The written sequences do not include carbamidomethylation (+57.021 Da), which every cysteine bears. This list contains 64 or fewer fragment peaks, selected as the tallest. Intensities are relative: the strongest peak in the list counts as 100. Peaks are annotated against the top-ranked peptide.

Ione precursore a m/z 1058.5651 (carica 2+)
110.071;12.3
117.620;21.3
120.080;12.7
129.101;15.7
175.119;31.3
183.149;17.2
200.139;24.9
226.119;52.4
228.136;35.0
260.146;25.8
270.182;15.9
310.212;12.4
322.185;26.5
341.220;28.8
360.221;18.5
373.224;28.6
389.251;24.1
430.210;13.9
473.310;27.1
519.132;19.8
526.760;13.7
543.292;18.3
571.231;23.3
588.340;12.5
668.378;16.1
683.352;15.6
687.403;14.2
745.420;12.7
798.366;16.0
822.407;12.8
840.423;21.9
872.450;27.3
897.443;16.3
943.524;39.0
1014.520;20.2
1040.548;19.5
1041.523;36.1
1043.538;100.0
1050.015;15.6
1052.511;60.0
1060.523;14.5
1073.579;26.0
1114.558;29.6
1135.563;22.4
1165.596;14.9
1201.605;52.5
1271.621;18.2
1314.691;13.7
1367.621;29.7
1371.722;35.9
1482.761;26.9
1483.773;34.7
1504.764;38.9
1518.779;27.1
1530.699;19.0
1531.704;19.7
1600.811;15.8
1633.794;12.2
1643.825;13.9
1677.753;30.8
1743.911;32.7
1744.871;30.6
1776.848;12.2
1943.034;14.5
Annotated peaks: 1043.538 y10+, 1201.605 y12+, 226.119 int(APG), 1371.722 y14+, 1743.911 y17+, 1114.558 y11+, 373.224 b3+, 872.450 y17++, 1518.779 y15+, 473.310 y4+, 1073.579 b10+, 260.146 b2+, 360.221 y3+, 543.292 int(PQFGI), 129.101 y1-H2O+, 687.403 y6+, 430.210 int(PQFG), 1643.825 b16+, 1314.691 b13+, 822.407 b16++, 745.420 b6+, 120.080 imm(F), 588.340 y5+
Proposed peptide: MKLPQFGISAPGSDVDINVK (prob. 99%)
Modifications: none | Molecular formula: C94H154N24O29S | Bond coverage: 12 of 19 | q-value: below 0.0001 | Species: Bos taurus

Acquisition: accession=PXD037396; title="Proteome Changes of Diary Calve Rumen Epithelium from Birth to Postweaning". In terms of species, the sample is from Bos taurus. Experimental condition: strain: Holstein; material: rumen epithelium. Peptides were produced with trypsin as the protease. The measurements used Q Exactive HF as the mass spectrometer and HCD for fragmentation.